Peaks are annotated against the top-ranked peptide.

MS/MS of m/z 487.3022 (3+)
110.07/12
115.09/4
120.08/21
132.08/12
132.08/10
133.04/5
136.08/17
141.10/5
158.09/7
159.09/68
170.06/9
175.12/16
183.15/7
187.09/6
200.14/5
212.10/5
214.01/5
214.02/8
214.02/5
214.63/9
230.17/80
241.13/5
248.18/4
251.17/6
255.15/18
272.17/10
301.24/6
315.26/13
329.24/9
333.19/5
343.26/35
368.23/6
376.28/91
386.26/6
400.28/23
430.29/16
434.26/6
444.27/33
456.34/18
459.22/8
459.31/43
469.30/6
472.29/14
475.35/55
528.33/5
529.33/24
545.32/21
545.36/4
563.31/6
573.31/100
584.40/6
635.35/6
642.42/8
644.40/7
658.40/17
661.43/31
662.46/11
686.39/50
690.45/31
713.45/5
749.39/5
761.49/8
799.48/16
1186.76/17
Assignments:
376.28 → y1 +K[TMT6plex]
475.35 → y2 +V
661.43 → y3 +W
329.24 → b1 +[TMT6plex]-V
444.27 → b2 +D
573.31 → b3 +E
686.39 → b4 +I
799.48 → b5 +I
644.40 → y3-NH3
301.24 → a1
545.32 → a3
658.40 → a4
159.09 → immonium W
230.17 → intact tag
Sequence: [TMT6plex]-VDEIIWVK[TMT6plex]
Chance of being right: 99%
Elemental formula: C64[13C]8H116N12[15N]2O17
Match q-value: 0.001
From protein: N(6)-adenosine-methyltransferase catalytic subunit METTL3 (METTL3, Q86U44)
Taxon: Homo sapiens
Order not shown by the fragments: none

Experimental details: The biological source of the sample is Homo sapiens. Protease: trypsin. Spectrometer: Q Exactive HF-X. Processing: isotope clusters collapsed and converted to charge 1; other peaks left as measured.